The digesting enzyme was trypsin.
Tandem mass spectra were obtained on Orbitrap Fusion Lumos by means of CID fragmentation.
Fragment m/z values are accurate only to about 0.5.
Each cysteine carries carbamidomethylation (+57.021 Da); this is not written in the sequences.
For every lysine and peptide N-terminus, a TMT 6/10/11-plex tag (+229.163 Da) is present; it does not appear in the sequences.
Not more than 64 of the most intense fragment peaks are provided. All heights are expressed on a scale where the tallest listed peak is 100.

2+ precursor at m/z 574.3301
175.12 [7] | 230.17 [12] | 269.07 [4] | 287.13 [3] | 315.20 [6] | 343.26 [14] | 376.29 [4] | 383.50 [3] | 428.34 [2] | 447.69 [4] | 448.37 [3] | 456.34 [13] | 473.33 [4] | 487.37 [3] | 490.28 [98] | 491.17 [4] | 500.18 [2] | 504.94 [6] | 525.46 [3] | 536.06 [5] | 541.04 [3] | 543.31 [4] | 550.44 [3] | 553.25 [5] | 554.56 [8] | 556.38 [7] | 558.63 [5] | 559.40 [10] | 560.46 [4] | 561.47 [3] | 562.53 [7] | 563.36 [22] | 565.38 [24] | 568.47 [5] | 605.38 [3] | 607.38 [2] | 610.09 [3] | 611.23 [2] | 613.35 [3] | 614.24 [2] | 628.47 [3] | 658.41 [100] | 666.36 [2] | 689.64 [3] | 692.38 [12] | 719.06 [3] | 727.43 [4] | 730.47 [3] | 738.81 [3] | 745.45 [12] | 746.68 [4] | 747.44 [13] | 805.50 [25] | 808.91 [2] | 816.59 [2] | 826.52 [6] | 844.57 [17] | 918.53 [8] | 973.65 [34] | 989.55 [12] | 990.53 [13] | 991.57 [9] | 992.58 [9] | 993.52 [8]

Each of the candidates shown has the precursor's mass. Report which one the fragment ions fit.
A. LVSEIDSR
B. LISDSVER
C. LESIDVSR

B, LISDSVER. How many b and y ions does each candidate match? 6 for A, 12 for B and 5 for C.

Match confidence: 99%
Identified fragments: {"175.12": "y_1 +R", "490.28": "y_4 +SVE", "605.38": "y_5 +D", "692.38": "y_6 +S", "805.50": "y_7 +I", "343.26": "b_1 +L", "456.34": "b_2 +I", "543.31": "b_3 +S", "658.41": "b_4 +D", "745.45": "b_5 +S", "844.57": "b_6 +V", "973.65": "b_7 +E", "287.13": "y_2-NH3", "473.33": "y_4-NH3", "525.46": "b_3-H2O", "727.43": "b_5-H2O", "826.52": "b_6-H2O", "315.20": "a_1", "428.34": "a_2", "565.38": "precursor-H2O^2+", "491.17": "y_4 M+1"}